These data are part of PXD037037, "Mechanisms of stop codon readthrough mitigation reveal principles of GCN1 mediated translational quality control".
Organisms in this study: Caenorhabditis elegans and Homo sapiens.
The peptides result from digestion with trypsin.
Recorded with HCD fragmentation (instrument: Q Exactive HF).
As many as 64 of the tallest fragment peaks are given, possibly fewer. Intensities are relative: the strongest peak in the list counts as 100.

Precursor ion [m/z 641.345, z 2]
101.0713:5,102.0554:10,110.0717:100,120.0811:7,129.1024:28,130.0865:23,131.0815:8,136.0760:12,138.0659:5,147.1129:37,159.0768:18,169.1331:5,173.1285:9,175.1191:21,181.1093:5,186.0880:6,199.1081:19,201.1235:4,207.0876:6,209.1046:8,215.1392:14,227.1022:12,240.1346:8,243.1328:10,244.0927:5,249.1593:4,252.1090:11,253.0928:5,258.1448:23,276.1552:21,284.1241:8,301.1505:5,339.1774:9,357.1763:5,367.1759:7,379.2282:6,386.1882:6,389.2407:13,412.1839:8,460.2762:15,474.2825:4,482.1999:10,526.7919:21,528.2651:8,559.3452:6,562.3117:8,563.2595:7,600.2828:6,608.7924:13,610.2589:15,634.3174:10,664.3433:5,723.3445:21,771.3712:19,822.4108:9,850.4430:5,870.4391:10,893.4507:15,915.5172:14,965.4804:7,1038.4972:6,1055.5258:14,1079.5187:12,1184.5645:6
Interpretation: SAAHDQIVALEK, probability 0.99
PTMs: none
Calculated monoisotopic mass: 1280.6725 Da
Bonds covered: 10 of 11
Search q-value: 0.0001
Source protein: Nuclear anchorage protein 1 (anc-1, Q9N4M4)
Taxon: Caenorhabditis elegans
Annotated peaks: Imm-Q 101.0713, Imm-E 102.0554, Imm-H 110.0717, y1-H2O 129.1024, y1-NH3 130.0865, a2 131.0815, y1 147.1129, b2 159.0768, AH-CO internal 181.1093, AH internal 209.1046, LE-CO internal 215.1392, LE internal 243.1328, DQ internal 244.0927, HD internal 253.0928, y2-H2O 258.1448, y2 276.1552, a4 339.1774, DQI internal 357.1763, b4 367.1759, y3 389.2407, y4 460.2762, b5 482.1999, y9^2 526.7919, y5 559.3452, y10^2 562.3117, b6 610.2589, b7 723.3445, b8 822.4108, b9 893.4507, y8 915.5172